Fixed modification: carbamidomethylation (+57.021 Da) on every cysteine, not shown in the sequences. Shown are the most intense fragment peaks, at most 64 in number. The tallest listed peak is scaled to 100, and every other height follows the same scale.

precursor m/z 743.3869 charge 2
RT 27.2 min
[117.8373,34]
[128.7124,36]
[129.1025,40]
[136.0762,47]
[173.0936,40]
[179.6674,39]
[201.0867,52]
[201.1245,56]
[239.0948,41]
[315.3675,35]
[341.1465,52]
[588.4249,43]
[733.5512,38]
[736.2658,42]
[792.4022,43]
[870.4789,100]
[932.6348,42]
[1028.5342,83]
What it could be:
1. AEASVSAPQATVQAR	60%
Observed mass: 1484.759 Da
Peak assignments: 173.0936 = a2+ | 201.0867 = b2+ | 341.1465 = b4-H2O+ | 870.4789 = y8+ | 1028.5342 = y10+

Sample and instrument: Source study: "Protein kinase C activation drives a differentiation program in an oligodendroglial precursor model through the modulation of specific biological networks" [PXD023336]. Material from Homo sapiens was analysed. Recorded for this sample: strain: MO3.13 oligodendroglial cell line; material: cells; treatment: untreated control; medium: DMEM high glucose with 10% FBS. Digest: trypsin. Spectra were recorded on Q Exactive using HCD fragmentation.